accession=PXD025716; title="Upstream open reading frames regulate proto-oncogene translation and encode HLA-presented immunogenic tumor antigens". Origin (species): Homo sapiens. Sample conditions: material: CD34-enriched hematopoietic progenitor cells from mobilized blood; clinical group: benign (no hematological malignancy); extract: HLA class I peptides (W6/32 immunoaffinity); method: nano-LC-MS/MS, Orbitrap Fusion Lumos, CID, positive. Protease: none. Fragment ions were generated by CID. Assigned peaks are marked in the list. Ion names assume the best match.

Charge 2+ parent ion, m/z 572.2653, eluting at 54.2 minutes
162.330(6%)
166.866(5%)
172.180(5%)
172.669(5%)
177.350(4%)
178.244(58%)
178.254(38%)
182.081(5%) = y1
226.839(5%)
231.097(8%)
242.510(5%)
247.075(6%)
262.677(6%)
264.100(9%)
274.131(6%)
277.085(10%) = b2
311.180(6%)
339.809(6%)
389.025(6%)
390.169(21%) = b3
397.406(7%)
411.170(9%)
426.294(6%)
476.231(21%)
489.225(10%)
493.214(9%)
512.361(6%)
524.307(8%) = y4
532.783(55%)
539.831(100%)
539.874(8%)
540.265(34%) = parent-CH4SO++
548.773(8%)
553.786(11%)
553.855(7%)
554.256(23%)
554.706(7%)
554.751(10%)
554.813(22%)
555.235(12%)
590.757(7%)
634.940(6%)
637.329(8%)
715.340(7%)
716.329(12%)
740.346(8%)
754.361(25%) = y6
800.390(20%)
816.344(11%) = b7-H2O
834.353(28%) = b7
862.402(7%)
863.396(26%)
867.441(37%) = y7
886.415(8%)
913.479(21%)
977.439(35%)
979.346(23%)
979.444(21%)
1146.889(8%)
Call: M[+15.9949]ELDDTLKY
Confidence: 99%
Other contenders: none found
PTMs: oxidation on M1
Molecular formula: C49H78N10O19S
Error: -0.4 ppm
Neutral mass: 1142.516 Da
Order not fixed by the main ion series: M1-E2, T6-L7